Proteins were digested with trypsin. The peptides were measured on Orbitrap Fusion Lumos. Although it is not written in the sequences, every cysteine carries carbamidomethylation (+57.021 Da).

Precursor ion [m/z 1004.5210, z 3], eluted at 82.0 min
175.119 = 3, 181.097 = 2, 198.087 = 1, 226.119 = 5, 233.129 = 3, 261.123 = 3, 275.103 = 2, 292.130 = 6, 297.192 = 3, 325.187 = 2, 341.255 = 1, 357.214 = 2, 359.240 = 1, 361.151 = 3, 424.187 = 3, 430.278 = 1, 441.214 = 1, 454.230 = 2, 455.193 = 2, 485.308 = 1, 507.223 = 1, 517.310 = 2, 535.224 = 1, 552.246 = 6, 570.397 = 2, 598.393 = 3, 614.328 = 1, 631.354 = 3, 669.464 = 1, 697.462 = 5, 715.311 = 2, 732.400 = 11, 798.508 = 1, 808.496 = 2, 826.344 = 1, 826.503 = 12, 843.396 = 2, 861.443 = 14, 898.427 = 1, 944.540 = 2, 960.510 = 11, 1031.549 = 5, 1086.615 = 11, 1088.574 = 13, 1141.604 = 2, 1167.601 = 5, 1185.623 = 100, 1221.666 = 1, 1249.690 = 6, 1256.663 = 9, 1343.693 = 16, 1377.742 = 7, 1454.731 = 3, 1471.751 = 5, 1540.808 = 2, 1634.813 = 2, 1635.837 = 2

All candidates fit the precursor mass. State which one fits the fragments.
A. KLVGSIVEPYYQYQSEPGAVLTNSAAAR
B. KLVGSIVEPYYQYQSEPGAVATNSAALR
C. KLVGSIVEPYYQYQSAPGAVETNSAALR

C, that is, KLVGSIVEPYYQYQSAPGAVETNSAALR.

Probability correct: 99%
Assigned peaks:
y1 175.119
y3 359.240
y4 430.278
y5 517.310
y6 631.354
y7 732.400
y8 861.443
y9 960.510
y10 1031.549
y11 1088.574
y12 1185.623
y13 1256.663
y14 1343.693
y15 1471.751
y16 1634.813
b3 341.255
b5 485.308
b6 598.393
b7 697.462
b8 826.503
b10 1086.615
b11 1249.690
b12 1377.742
b13 1540.808
y6-NH3 614.328
y15-NH3 1454.731
b8-H2O 808.496
a6 570.397
a7 669.464
a8 798.508
int(APG) 226.119
int(PY-CO) 233.129
int(PY) 261.123
int(YQ) 292.130
int(PGAV) 325.187
int(LVGS) 357.214
int(PYY) 424.187
int(PGAVE) 454.230
int(YYQ) 455.193
int(QYQS) 507.223
int(PYYQ) 552.246
int(PYYQY) 715.311